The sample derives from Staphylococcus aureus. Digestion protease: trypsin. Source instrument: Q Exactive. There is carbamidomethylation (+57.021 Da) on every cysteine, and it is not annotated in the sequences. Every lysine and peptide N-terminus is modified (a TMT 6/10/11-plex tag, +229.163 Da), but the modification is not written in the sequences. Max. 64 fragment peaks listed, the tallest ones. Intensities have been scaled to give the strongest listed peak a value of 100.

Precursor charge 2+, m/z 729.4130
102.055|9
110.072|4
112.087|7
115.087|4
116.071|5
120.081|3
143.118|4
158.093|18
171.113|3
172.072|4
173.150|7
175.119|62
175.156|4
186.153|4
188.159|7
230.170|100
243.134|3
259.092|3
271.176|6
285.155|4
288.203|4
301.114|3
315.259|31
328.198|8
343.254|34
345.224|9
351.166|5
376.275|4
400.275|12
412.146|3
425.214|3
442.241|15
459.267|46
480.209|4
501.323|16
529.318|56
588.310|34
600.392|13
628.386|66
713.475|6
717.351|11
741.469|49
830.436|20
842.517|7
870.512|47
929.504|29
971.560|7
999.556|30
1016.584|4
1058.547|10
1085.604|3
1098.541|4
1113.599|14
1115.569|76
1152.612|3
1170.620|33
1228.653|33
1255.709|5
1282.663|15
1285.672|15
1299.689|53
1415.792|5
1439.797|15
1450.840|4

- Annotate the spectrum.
  102.055: Imm-E
112.087: Imm-R-NH3
143.118: int. GL-CO
158.093: y1-NH3
171.113: int. GL
172.072: int. NG
175.119: y1
230.170: tag ion
243.134: int. IE
259.092: int. EE
271.176: y2-NH3
285.155: int. NGL
288.203: y2
301.114: int. ENG
315.259: a1
328.198: y3-NH3
343.254: b1
345.224: y3
400.275: b2
442.241: y4-NH3
459.267: y4
501.323: a3
529.318: b3
588.310: y5
600.392: a4
628.386: b4
713.475: a5
717.351: y6
741.469: b5
830.436: y7
842.517: a6
870.512: b6
929.504: y8
971.560: a7
999.556: b7
1058.547: y9
1085.604: a8
1098.541: y10-NH3
1113.599: b8
1115.569: y10
1152.612: b9-H2O
1170.620: b9

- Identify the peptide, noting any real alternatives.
  LGEVIEENGLR
Est. probability: 0.99